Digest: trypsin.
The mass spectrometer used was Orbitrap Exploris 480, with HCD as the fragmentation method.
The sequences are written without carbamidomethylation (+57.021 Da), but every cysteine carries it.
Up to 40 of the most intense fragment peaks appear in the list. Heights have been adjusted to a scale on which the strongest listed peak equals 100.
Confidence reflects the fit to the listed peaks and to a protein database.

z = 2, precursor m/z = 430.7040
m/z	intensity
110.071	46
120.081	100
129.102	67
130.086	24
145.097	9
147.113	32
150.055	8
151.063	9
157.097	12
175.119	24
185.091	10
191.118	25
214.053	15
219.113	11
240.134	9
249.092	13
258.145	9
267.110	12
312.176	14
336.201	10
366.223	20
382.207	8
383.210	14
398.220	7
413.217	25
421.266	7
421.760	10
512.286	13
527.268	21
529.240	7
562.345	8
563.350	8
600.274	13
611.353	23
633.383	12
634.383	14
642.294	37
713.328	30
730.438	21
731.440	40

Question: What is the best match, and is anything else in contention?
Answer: FADNTHR (prob. 99%)

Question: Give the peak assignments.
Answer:
175.12  y1 +R
312.18  y2 +H
413.22  y3 +T
527.27  y4 +N
642.29  y5 +D
713.33  y6 +A
219.11  b2 +FA
191.12  a2
110.07  imm H
120.08  imm F

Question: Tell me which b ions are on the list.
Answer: b2.

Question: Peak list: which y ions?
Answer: y1, y2, y3, y4, y5 and y6.